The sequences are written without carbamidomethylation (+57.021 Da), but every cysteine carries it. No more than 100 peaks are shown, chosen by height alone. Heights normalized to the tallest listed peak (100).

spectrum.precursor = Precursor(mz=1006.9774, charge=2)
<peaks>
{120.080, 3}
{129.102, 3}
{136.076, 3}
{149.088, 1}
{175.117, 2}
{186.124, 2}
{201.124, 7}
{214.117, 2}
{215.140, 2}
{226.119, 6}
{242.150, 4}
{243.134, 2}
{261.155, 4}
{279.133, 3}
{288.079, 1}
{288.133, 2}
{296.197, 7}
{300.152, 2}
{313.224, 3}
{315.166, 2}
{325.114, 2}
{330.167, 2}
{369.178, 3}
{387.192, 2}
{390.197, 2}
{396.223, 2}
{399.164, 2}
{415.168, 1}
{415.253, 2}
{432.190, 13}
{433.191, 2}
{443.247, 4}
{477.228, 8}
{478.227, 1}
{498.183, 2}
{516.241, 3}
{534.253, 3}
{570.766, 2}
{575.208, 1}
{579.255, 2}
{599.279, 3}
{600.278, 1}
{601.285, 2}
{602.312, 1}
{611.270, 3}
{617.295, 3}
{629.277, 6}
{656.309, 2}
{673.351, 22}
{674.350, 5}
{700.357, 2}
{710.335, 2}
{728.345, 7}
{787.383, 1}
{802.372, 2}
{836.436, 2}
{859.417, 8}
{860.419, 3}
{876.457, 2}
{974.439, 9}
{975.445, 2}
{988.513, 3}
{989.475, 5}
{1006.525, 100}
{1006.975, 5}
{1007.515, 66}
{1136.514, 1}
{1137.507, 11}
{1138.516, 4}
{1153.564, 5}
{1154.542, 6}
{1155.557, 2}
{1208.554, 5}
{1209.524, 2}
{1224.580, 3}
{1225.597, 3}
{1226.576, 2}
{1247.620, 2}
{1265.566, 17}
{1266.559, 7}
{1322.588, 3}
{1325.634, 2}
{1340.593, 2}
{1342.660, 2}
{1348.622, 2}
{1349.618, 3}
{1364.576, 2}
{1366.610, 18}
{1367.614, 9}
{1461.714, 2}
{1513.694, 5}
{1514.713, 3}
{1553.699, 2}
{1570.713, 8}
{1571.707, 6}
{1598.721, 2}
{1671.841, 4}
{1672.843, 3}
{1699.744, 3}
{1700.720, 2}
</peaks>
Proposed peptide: ISLEGFTGAYDGEPVSENK 99%
Mods: none; Chemical formula: C88H133N21O33; Precursor mass error: +1.4 ppm; Share of listed intensity explained: 40%; Bond coverage: 14 of 18; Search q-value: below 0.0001; Protein match: Invasion-associated protein (RL2390, Q1MGN9); Observed mass: 2011.940 Da
Ions assigned: 261.155 (y2); 390.197 (y3); 477.228 (y4); 673.351 (y6); 859.417 (y8); 974.439 (y9); 1137.507 (y10); 1208.554 (y11); 1265.566 (y12); 1366.610 (y13); 1513.694 (y14); 1570.713 (y15); 1699.744 (y16); 201.124 (b2); 443.247 (b4); 876.457 (b9); 1154.542 (b11); 1340.593 (b13); 129.102 (y1-H2O); 1348.622 (y13-H2O); 1553.699 (y15-NH3); 296.197 (b3-H2O); 1136.514 (b11-H2O); 1322.588 (b13-H2O); 415.253 (a4); 1006.975 (p++); 215.140 (internal LE-CO); 243.134 (internal LE); 330.167 (internal SLE); 120.080 (immonium F); 136.076 (immonium Y); 674.350 (y6 iso1); 860.419 (y8 iso1); 975.445 (y9 iso1); 1138.516 (y10 iso1); 1266.559 (y12 iso1); 1349.618 (y13-H2O iso1); 1367.614 (y13 iso1); 1571.707 (y15 iso1)

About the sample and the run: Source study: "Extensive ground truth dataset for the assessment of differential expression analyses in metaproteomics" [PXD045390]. Proteolysis was carried out with trypsin. Tandem mass spectra were obtained on Orbitrap Exploris 480 by means of HCD fragmentation.